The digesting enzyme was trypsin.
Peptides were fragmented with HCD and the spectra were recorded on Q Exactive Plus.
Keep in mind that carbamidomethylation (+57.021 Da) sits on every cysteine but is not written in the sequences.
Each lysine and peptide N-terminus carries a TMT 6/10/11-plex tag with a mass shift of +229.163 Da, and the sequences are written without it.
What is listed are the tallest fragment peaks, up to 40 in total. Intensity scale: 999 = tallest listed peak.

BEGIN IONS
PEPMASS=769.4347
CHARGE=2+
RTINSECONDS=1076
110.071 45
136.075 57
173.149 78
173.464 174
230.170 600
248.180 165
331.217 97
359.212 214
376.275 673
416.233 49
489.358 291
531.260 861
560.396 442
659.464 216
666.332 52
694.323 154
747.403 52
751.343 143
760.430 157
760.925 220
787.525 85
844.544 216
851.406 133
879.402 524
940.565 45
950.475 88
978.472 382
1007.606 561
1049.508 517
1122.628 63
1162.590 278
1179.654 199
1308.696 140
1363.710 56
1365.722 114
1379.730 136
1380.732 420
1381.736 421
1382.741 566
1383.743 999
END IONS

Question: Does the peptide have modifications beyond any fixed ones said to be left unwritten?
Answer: Modifications to report: none.

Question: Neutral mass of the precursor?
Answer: Neutral mass = 2 × (m/z − 1.00728) = 1536.855 Da.

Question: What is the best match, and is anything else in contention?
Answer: {"EGDYGQVAIK": 0.99}

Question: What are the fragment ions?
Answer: 531.260 = b3 | 376.275 = y1 | 230.170 = intact tag | 1007.606 = y7 | 879.402 = b6 | 1049.508 = b8 | 560.396 = y3 | 978.472 = b7 | 489.358 = y2 | 1162.590 = b9 | 760.925 = precursor-NH3^2 | 844.544 = y6 | 659.464 = y4 | 359.212 = b1 | 1179.654 = y9 | 760.430 = precursor-H2O^2 | 694.323 = b4 | 751.343 = b5 | 851.406 = a6 | 331.217 = a1 | 950.475 = a7 | 787.525 = y5 | 1122.628 = y8 | 136.075 = immonium Y | 666.332 = a4 | 416.233 = b2

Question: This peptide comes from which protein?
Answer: Serine/threonine-protein kinase-like protein (CTHT_0055480, G0SC09, Chaetomium thermophilum), residues 102 to 111.